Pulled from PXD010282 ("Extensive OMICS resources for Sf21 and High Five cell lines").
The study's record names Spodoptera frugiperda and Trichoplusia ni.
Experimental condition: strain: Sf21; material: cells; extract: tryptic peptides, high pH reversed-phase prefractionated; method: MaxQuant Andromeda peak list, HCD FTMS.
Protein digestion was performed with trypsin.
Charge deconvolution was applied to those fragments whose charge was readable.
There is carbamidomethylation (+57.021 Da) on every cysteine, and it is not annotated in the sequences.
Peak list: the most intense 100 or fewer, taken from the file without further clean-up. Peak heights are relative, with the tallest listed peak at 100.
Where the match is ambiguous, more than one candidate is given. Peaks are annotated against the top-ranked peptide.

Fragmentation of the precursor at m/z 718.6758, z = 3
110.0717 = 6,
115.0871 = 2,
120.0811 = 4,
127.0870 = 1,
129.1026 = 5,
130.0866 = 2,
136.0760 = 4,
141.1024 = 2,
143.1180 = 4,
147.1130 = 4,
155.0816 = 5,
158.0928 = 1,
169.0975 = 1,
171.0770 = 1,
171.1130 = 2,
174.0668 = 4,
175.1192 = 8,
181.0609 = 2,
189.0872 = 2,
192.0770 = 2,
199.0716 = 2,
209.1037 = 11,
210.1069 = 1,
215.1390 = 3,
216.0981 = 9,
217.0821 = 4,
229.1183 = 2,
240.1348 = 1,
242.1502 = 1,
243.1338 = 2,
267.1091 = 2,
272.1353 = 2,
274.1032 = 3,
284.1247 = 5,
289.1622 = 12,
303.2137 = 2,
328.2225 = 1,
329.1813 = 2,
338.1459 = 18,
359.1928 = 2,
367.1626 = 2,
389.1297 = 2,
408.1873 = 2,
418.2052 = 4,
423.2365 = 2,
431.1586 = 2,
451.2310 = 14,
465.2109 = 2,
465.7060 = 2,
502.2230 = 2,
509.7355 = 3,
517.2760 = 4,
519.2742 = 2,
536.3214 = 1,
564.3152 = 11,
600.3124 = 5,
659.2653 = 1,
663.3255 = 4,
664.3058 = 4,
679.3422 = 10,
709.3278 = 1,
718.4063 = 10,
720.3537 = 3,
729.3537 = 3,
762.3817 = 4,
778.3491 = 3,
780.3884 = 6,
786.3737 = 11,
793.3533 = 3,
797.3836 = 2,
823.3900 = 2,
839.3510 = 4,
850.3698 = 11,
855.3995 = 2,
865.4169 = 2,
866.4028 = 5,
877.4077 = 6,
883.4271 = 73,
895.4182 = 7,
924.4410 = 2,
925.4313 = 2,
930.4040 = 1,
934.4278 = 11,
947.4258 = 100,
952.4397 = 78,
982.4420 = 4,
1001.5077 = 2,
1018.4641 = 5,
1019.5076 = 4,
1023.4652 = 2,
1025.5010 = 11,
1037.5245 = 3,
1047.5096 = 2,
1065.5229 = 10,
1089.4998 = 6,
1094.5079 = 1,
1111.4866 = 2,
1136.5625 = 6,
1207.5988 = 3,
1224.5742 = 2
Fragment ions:
- y1, 175.1192
- y2, 289.1622
- y3, 418.2052
- y4, 517.2760
- y5, 664.3058
- y6, 793.3533
- y7, 850.3698
- y8, 947.4258
- y9, 1018.4641
- y9(2+), 509.7355
- y10, 1089.4998
- b2, 209.1037
- b3, 338.1459
- b4, 451.2310
- b5, 564.3152
- b6, 679.3422
- b7, 780.3884
- b8, 895.4182
- b9, 952.4397
- b10, 1065.5229
- b11, 1136.5625
- b12, 1207.5988
- y1-17, 158.0928
- y2-17, 272.1353
- y5-64, 600.3124
- y6-64, 729.3537
- y7-64, 786.3737
- y8-64, 883.4271
- y8-17, 930.4040
- y8-18(2+), 465.2109
- y8-17(2+), 465.7060
- y10-64, 1025.5010
- b7-18, 762.3817
- b8-18, 877.4077
- b9-18, 934.4278
- b10-18, 1047.5096
- a4, 423.2365
- a5, 536.3214
- a9, 924.4410
- a10, 1037.5245
- int PG-28, 127.0870
- int AP-28, 141.1024
- int GI-28, 143.1180
- int PG, 155.0816
- int AP, 169.0975
- int GI, 171.1130
- int DT-28, 189.0872
- int DT-18, 199.0716
- int EI-28, 215.1390
- int DT, 217.0821
- int LD, 229.1183
- int AAP, 240.1348
- int GIA, 242.1502
- int EI, 243.1338
- int HE, 267.1091
- int TDG, 274.1032
- int PGE, 284.1247
- int DTDG, 389.1297
- int PGEM[Oxidation], 431.1586
- immonium H, 110.0717
- b2 M+1, 210.1069
Possible sequences: {"AHEILDTDGIAAPGEM[Oxidation]VENR": 0.99}
PTMs: oxidation on M16; Calculated mass: 2153.0059 Da; Mass error: -0.2 ppm; Matched intensity: 83%; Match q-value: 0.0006; Source protein: DNA-directed RNA polymerase subunit beta (LOC118266689, A0A2H1VAK1); Residues: 808-827; Taxon: Spodoptera frugiperda; Measured neutral mass: 2153.006 Da; Residues the ladder does not order: A1-H2